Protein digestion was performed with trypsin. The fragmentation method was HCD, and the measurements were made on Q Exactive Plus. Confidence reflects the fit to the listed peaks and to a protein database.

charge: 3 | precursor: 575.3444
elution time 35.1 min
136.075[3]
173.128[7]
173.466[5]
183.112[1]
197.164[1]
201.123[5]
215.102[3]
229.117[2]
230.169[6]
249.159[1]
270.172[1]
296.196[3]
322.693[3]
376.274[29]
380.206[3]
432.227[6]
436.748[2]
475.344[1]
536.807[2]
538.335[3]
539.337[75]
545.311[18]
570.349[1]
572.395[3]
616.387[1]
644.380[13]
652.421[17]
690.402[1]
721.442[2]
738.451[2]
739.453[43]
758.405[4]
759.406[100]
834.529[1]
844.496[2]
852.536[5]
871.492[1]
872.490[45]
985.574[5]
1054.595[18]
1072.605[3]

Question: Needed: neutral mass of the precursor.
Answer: With 1.00728 as the proton mass, (m/z − 1.00728) × 3 = 1723.011 Da.

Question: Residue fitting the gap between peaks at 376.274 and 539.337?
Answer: It works out to 163.063, which fits tyrosine (Y) (residue mass 163.063).

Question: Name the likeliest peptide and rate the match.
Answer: [TMT6plex]-SDLVDLLSLYK[TMT6plex] (0.99)

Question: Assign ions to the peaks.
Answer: {"136.075": "Imm-Y", "173.128": "int LS-CO", "183.112": "int LS-H2O", "201.123": "int LS", "215.102": "int VD", "229.117": "int DL", "230.169": "tag ion", "270.172": "y_2^2", "376.274": "y_1", "432.227": "b_2", "539.337": "y_2", "545.311": "b_3", "616.387": "a_4", "644.380": "b_4", "652.421": "y_3", "721.442": "y_4-H2O", "739.453": "y_4", "759.406": "b_5", "834.529": "y_5-H2O", "844.496": "a_6", "852.536": "y_5", "872.490": "b_6", "985.574": "b_7", "1054.595": "b_8-H2O", "1072.605": "b_8"}